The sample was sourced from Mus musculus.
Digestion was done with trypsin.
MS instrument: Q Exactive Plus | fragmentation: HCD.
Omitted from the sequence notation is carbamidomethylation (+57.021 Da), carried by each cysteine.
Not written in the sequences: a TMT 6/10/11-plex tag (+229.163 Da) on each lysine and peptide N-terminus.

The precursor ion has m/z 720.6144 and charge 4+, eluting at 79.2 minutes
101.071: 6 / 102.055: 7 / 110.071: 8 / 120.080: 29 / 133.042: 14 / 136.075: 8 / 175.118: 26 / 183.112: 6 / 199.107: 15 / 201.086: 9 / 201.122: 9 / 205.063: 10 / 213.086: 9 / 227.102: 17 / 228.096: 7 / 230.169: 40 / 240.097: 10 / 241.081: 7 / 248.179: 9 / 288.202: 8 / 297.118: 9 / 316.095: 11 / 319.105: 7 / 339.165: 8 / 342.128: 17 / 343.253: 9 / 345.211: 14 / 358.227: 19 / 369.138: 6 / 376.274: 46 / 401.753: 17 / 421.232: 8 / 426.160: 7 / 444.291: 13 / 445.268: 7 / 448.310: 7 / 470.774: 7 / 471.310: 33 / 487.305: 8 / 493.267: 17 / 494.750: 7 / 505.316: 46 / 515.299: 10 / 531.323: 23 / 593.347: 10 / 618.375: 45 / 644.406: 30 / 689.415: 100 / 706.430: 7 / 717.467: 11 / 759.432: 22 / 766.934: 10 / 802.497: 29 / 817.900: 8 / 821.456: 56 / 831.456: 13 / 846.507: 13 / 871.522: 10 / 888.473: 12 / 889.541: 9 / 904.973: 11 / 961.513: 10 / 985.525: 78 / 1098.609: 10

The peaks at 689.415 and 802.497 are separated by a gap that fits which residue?
The residue matching the gap of 113.082 is leucine or isoleucine (L/I), residue mass 113.084.

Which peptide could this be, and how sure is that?
- QLFALSCAAEEQGM(ox)LPEDLSGVIR, probability 99%

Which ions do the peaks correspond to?
imm. Q 101.071, imm. E 102.055, imm. F 120.080, imm. C(cam) 133.042, y1 175.118, int(LS-H2O) 183.112, int(PE-CO) 199.107, int(AE) 201.086, int(LS) 201.122, int(GM(ox)) 205.063, int(PE) 227.102, cleaved tag 230.169, y2 288.202, int(SCA) 319.105, int(PED) 342.128, b1 358.227, y4 444.291, b2 471.310, y9++ 493.267, y5 531.323, b3 618.375, y6 644.406, b4 689.415, y7 759.432, b5 802.497, b6-H2O 871.522, y8 888.473, y9 985.525, y10 1098.609

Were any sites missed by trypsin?
Missed sites: 0.